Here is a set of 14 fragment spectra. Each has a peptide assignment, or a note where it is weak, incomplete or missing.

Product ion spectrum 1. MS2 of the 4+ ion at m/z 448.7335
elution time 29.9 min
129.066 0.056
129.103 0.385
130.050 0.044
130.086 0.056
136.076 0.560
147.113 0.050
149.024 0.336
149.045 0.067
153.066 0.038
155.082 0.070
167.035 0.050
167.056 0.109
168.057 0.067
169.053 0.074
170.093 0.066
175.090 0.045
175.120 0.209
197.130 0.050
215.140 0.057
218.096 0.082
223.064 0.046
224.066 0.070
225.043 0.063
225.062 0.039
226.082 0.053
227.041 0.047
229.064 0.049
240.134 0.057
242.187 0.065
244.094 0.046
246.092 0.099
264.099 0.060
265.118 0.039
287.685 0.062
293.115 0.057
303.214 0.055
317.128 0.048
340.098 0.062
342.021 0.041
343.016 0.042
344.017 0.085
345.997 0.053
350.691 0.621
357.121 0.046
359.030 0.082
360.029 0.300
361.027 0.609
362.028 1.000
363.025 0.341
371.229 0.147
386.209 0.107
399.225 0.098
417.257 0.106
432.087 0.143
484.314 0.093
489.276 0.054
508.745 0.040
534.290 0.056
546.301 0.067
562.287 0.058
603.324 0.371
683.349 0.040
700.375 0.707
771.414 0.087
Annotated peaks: y1 at 175.120, y2 at 303.214, y3 at 417.257, y4 at 546.301, y5 at 603.324, y6 at 700.375, y6^2+ at 350.691, y7 at 771.414, y7^2+ at 386.209, y9^2+ at 508.745, b2 at 242.187, b3 at 371.229, b4 at 484.314, y6-17 at 683.349, NMA internal at 317.128, KEIY internal at 534.290, imm. Y at 136.076
Plausible peptides:
- LKEIYENMAPGENKR - 99%
Modified residues: none
Backbone bonds with an ion: 11 of 14
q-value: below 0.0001
Precursor neutral mass: 1790.905 Da

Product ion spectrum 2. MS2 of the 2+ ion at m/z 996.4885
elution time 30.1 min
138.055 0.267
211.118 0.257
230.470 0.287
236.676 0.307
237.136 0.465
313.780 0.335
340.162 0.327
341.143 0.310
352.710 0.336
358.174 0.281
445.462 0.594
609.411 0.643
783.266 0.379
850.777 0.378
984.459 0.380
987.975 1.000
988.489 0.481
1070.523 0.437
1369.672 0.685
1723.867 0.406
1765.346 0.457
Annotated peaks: y5 at 609.411, y9 at 1070.523, y12 at 1369.672, b3 at 358.174, b3-18 at 340.162, b3-17 at 341.143, precursor-17^2+ at 987.975, HV internal at 237.136
Plausible peptides:
- QQTQHAVEGDC(+71.04)DIHVLK - 90%
Modified residues: propionamide on C11
Backbone bonds with an ion: 4 of 16
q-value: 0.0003
Precursor neutral mass: 1990.962 Da

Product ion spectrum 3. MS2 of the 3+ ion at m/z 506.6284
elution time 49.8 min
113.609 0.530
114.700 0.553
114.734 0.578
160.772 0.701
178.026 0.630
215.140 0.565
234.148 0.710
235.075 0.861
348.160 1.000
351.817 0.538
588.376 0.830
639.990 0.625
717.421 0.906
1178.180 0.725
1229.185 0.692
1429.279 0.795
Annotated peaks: y2 at 234.148, y5 at 588.376, y6 at 717.421, b2 at 235.075, b3 at 348.160
Plausible peptides:
- M(+15.99)SLLQLVEILQSK - 90%
Modified residues: oxidation on M1
Backbone bonds with an ion: 5 of 12
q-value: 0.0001
Precursor neutral mass: 1516.863 Da

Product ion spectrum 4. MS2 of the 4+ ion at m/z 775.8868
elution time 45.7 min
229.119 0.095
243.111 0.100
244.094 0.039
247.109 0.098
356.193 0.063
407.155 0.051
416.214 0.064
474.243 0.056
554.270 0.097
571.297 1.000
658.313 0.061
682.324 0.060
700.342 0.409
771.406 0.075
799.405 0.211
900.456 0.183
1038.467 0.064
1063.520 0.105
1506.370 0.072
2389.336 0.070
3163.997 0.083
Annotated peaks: y4 at 474.243, y5 at 571.297, y6 at 700.342, y7 at 799.405, y8 at 900.456, y9 at 1063.520, b5 at 416.214, b7 at 658.313, b8 at 771.406, y5-17 at 554.270, y6-18 at 682.324, DI internal at 229.119, NQ internal at 243.111, QD internal at 244.094, NQL internal at 356.193, YQD internal at 407.155
Plausible peptides:
- TASGVNQLVDIYEKYQDLYTVEPNNAR - 90%
Modified residues: none
Backbone bonds with an ion: 9 of 26
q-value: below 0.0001
Precursor neutral mass: 3099.518 Da

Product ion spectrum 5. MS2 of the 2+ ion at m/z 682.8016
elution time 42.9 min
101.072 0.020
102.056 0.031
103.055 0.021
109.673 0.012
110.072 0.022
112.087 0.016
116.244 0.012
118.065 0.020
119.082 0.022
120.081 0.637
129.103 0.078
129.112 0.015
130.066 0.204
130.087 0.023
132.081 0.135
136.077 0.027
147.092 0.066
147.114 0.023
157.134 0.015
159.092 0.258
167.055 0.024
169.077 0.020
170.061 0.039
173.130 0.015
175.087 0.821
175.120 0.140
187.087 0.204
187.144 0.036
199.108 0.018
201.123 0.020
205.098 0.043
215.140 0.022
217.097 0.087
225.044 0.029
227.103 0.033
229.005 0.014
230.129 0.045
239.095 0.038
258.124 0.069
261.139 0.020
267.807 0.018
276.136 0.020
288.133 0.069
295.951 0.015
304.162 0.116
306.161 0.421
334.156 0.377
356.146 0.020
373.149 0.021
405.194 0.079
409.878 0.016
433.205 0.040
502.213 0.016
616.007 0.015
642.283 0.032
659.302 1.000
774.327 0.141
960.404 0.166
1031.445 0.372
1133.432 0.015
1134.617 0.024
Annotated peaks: y1 at 175.120, y2 at 304.162, y3 at 433.205, y5 at 659.302, y6 at 774.327, y7 at 960.404, y8 at 1031.445, b2 at 334.156, b3 at 405.194, a2 at 306.161, PE-28 internal at 199.108, PE internal at 227.103, WA-28 internal at 230.129, WA internal at 258.124, PEE internal at 356.146, AWD internal at 373.149, imm. E at 102.056, imm. R-17 at 112.087, imm. F at 120.081, imm. W at 159.092
Plausible peptides:
- FWAWDPEEER - 99%
Modified residues: none
Backbone bonds with an ion: 7 of 9
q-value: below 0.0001
Precursor neutral mass: 1363.589 Da

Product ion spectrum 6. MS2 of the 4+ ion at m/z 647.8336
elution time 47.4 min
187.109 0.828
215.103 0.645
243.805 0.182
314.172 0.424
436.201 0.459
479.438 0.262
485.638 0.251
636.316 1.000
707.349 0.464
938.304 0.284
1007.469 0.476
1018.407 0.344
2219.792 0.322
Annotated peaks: y3 at 436.201, y5 at 636.316, y6 at 707.349, y9 at 1007.469, b2 at 215.103, b3 at 314.172, a2 at 187.109
Plausible peptides:
- DVVMTQTPLSLPVSLGDQASISC(+71.04)R - 90%
Modified residues: propionamide on C23
Backbone bonds with an ion: 6 of 23
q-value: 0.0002
Precursor neutral mass: 2587.305 Da

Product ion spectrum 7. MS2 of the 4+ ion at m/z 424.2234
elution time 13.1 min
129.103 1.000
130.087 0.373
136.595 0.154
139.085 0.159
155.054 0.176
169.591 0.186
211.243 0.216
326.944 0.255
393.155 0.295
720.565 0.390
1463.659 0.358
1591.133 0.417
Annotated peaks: b2^2+ at 129.103
Plausible peptides:
- KKVHHPFPNPC(+71.04)YR - 60%
Precursor neutral mass: 1692.864 Da

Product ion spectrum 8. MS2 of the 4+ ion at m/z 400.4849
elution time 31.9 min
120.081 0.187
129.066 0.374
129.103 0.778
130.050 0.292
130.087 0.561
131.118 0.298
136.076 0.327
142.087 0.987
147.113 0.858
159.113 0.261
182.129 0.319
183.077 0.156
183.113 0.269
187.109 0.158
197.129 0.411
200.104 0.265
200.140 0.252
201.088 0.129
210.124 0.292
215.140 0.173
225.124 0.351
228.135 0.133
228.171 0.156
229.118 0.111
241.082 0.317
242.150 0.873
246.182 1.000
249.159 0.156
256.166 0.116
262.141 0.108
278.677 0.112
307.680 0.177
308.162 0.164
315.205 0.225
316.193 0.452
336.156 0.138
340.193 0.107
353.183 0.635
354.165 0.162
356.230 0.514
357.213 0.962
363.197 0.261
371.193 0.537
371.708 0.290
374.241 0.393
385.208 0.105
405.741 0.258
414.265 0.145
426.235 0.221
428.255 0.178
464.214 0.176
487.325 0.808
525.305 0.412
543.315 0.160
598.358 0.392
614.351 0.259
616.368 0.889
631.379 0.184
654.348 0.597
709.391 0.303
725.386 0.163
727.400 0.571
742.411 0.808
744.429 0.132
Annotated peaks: y1 at 147.113, y5 at 487.325, y6 at 616.368, y7 at 744.429, b4 at 428.255, b7 at 742.411, b7^2+ at 371.708, y1-18 at 129.103, y1-17 at 130.087, y2-17 at 187.109, y6-18 at 598.358, y7-17 at 727.400, b2-18 at 183.113, b7-17 at 725.386, b7-17^2+ at 363.197, IAG internal at 242.150, LQE-18 internal at 353.183, LQE internal at 371.193
Plausible peptides:
- LSQVDAKLQEVIAGK - 85%
Modified residues: none
Backbone bonds with an ion: 6 of 14
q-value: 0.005
Precursor neutral mass: 1597.910 Da

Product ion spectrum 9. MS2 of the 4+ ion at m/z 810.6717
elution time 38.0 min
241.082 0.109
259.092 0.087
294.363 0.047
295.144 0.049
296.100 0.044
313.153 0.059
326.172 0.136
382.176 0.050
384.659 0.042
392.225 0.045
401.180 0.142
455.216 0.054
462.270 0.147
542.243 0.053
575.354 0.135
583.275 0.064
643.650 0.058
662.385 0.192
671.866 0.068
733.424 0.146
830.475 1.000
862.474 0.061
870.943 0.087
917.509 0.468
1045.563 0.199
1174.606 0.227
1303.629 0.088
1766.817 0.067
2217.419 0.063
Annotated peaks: y4 at 462.270, y5 at 575.354, y6 at 662.385, y7 at 733.424, y8 at 830.475, y9 at 917.509, y10 at 1045.563, y11 at 1174.606, y12 at 1303.629, b3 at 401.180, b15^2+ at 870.943, EE-18 internal at 241.082, EE internal at 259.092, PSQ internal at 313.153, PVE internal at 326.172, PVEE internal at 455.216, PVEEQ internal at 583.275
Plausible peptides:
- REDRVTTEIQLPSQSPVEEQSPASLSSLR - 90%
Modified residues: none
Backbone bonds with an ion: 11 of 28
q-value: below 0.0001
Precursor neutral mass: 3238.658 Da

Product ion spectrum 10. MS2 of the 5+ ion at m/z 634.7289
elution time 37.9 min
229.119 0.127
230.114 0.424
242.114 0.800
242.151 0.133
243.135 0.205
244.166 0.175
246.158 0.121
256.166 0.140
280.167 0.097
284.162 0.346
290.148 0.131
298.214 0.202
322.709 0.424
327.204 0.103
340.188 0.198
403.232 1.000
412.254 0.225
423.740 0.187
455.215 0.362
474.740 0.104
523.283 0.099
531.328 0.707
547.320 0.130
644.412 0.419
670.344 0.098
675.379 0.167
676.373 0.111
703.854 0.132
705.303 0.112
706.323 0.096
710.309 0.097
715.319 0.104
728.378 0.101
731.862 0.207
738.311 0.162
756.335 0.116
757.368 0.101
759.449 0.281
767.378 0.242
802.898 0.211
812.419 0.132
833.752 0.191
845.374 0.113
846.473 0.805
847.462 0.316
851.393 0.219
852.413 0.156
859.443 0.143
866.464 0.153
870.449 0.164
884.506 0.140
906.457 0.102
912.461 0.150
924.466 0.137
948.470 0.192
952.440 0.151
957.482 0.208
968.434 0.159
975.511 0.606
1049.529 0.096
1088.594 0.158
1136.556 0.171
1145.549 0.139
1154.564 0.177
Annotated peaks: y2 at 290.148, y3 at 403.232, y4 at 531.328, y5 at 644.412, y5^2+ at 322.709, y7 at 846.473, y7^2+ at 423.740, y8 at 975.511, y9 at 1088.594, y21^3+ at 833.752, y19-17^2+ at 1136.556, b3-18 at 242.114, DI internal at 229.119, QL internal at 242.151, LE internal at 243.135, PVS internal at 284.162, PLE internal at 340.188, PVSK internal at 412.254, PLED internal at 455.215
Plausible peptides:
- GTTPVSKPLEDIEARPDM(+15.99)QLESDLKLDR - 90%
Modified residues: oxidation on M18
Backbone bonds with an ion: 8 of 27
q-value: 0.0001
Precursor neutral mass: 3168.608 Da

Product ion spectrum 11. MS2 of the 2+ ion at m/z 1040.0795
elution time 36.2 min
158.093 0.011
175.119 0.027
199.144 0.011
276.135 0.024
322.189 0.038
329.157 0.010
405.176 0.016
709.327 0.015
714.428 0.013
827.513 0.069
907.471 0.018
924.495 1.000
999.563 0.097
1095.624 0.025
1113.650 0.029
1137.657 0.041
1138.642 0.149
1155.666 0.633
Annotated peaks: y1 at 175.119, y9 at 924.495, b11 at 1155.666, y1-17 at 158.093, y9-17 at 907.471, b11-18 at 1137.657
Plausible peptides:
- GLPGLFC(+71.04)LAVLAASSFSKAR - 60%
Precursor neutral mass: 2078.144 Da

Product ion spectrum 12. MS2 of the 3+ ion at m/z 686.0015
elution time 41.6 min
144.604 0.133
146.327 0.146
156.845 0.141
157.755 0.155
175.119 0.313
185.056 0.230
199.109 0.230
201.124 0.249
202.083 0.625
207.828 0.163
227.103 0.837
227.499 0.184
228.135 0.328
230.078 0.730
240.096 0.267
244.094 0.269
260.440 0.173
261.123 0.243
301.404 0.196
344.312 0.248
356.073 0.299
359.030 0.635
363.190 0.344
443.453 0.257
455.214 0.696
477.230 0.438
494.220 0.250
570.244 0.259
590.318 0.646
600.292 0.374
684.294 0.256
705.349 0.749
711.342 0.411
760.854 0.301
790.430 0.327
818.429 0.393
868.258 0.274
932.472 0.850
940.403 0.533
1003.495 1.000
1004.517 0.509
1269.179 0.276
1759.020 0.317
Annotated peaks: y3 at 363.190, y4 at 477.230, y5 at 590.318, y6 at 705.349, y7 at 818.429, y8 at 932.472, b2 at 230.078, b6 at 684.294, b8 at 940.403, a2 at 202.083, PE-28 internal at 199.109, PE internal at 227.103, NL internal at 228.135, DQ internal at 244.094, DPEL internal at 455.214
Plausible peptides:
- NDPELDQQLANLDLNSEK - 99%
Modified residues: none
Backbone bonds with an ion: 9 of 17
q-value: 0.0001
Precursor neutral mass: 2054.983 Da

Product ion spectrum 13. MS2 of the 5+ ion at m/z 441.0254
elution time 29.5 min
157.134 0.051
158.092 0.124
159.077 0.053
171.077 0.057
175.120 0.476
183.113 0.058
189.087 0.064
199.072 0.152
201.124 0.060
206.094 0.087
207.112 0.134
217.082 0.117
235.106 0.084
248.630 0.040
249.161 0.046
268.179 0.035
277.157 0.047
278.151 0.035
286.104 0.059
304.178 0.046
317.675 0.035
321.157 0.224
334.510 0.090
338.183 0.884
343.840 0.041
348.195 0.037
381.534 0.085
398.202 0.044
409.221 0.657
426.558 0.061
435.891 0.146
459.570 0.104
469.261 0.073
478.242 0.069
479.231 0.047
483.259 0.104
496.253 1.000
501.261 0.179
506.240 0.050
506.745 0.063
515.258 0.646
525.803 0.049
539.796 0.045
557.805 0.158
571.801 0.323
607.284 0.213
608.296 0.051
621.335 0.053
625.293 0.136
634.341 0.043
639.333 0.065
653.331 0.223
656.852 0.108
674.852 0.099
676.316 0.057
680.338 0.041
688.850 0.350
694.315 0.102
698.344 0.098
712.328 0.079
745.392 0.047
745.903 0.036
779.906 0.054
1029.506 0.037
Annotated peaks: y1 at 175.120, y2 at 338.183, y3 at 409.221, y4 at 496.253, y4^2+ at 248.630, y5 at 625.293, y6 at 712.328, b5 at 698.344, b6^2+ at 398.202, b8 at 1029.506, b8^2+ at 515.258, b8^3+ at 343.840, b9^2+ at 571.801, b9^3+ at 381.534, b10^2+ at 653.331, b10^3+ at 435.891, b11^2+ at 688.850, b11^3+ at 459.570, b12^2+ at 745.392, y1-17 at 158.092, y2-17 at 321.157, y4-18 at 478.242, y4-17 at 479.231, y5-18 at 607.284, y6-18 at 694.315, b2-17 at 268.179, b5-64 at 634.341, b5-18 at 680.338, b8-17^2+ at 506.745, b13-18^2+ at 779.906, SA internal at 159.077, IS-18 internal at 183.113, SE-28 internal at 189.087, SE-18 internal at 199.072, IS internal at 201.124, YA-28 internal at 207.112, SE internal at 217.082, YA internal at 235.106, IY-28 internal at 249.161, IY internal at 277.157, IYA internal at 348.195
Plausible peptides:
- KRHEM(+15.99)PPHIYAISESAYR - 99%
Modified residues: oxidation on M5
Backbone bonds with an ion: 12 of 17
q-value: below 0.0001
Precursor neutral mass: 2200.091 Da

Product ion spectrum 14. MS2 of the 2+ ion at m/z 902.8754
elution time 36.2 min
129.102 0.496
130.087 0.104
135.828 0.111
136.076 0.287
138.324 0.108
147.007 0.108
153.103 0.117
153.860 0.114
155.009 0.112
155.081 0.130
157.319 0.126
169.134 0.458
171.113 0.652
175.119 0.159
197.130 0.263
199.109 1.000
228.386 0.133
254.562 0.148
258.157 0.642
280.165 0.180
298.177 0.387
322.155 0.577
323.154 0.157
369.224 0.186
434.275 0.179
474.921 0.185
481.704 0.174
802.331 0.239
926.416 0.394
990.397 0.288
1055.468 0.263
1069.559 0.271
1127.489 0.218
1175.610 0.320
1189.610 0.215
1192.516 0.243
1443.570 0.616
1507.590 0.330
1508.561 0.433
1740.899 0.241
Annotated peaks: y1 at 175.119, y2 at 322.155, y6 at 802.331, y8 at 990.397, y13 at 1507.590, b2 at 199.109, b3 at 298.177, y2-64 at 258.157, y13-64 at 1443.570, b3-18 at 280.165, a2 at 171.113
Plausible peptides:
- TPVSDDAESTSMFDM(+15.99)R - 90%
Modified residues: oxidation on M15
Backbone bonds with an ion: 6 of 15
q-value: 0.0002
Precursor neutral mass: 1803.736 Da

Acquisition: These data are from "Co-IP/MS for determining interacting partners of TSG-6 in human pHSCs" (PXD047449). The origin of the sample is Homo sapiens. Conditions of this sample: material: primary hepatic stellate cells; treatment: vehicle (PBS); time: 1 h; extract: anti-His tag co-immunoprecipitation. The enzyme used for digestion was trypsin. Fragmentation by HCD; spectra measured on Orbitrap Fusion.